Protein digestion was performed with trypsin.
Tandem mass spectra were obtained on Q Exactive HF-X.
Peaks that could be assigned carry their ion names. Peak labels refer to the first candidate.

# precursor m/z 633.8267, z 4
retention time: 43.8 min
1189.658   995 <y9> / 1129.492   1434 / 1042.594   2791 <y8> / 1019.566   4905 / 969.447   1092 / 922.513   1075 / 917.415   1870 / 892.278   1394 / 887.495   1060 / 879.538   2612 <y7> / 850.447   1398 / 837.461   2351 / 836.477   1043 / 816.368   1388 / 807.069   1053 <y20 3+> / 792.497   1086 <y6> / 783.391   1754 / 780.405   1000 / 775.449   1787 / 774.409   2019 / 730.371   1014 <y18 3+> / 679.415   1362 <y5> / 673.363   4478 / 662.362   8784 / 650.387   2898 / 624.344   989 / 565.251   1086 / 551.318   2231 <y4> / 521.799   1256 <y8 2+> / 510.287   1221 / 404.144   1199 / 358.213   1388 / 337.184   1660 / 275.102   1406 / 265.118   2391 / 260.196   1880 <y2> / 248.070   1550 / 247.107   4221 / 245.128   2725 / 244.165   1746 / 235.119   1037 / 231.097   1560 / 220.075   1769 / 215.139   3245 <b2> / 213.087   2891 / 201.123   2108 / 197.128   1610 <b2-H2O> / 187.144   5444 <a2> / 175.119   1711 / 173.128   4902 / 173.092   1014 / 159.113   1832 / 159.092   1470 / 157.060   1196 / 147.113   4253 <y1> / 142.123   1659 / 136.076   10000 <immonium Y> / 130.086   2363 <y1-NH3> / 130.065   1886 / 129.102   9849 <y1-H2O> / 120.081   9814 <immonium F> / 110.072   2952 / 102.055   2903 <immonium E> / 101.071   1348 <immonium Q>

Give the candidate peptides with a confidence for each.
ITEVARMDNPDTFYSLKYQIK (0.99)

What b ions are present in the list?
b2.

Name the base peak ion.
Identity of m/z 136.076: immonium Y - the immonium ion of tyrosine.

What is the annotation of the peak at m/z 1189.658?
Identity of m/z 1189.658: y9 - the last 9 residues (FYSLKYQIK), charge 1+.